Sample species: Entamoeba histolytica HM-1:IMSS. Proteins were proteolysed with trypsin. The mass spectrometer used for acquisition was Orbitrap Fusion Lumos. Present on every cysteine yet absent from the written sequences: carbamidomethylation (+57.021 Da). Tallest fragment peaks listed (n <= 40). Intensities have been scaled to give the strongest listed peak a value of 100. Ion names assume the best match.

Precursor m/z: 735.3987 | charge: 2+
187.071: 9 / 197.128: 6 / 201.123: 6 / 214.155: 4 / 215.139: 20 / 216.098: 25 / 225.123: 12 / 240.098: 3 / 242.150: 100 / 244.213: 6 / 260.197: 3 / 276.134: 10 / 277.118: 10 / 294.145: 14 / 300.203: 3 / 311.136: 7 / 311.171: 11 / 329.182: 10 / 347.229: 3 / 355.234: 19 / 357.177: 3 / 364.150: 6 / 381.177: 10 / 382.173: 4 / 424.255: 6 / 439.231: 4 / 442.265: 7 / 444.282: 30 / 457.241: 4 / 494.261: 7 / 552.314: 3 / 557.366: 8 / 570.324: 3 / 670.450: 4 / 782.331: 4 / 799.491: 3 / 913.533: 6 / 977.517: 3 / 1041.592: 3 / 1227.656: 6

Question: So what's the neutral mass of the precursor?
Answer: From (m/z − 1.00728) × 2 we get 1468.783 Da.

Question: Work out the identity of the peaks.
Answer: y2 at 260.197, y3 at 347.229, y4 at 444.282, y5 at 557.366, y6 at 670.450, y7 at 799.491, y8 at 913.533, y9 at 1041.592, y11 at 1227.656, b2-H2O at 225.123, b7-H2O at 782.331, a2 at 215.139, internal-NEI at 357.177

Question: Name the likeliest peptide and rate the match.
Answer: EIGEQNEILPSLK 99%